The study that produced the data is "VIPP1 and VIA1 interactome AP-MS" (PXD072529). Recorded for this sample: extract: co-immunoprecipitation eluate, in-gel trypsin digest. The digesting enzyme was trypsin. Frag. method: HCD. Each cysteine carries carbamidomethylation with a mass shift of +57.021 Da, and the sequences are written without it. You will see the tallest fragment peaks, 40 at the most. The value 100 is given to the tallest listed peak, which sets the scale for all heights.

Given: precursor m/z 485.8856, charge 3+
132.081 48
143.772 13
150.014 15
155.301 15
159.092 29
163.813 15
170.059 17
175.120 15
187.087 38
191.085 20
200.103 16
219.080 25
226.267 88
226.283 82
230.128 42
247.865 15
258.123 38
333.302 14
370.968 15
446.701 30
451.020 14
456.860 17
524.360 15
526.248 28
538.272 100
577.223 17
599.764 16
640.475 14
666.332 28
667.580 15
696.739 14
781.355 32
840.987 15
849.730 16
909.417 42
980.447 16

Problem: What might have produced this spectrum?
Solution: AWM[+15.9949]AAQDQPHER
Reliability: near certain

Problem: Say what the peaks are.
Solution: 175.12: y1 +R, 538.27: y4 +PHE, 666.33: y5 +Q, 781.36: y6 +D, 909.42: y7 +Q, 980.45: y8 +A, 526.25: y9++ +A, 599.76: y10++ +M[+15.9949], 258.12: b2 +AW, 446.70: y7-NH3++, 230.13: a2, 191.09: internal M[+15.9949]A-CO, 200.10: internal AQ, 219.08: internal M[+15.9949]A, 159.09: imm. W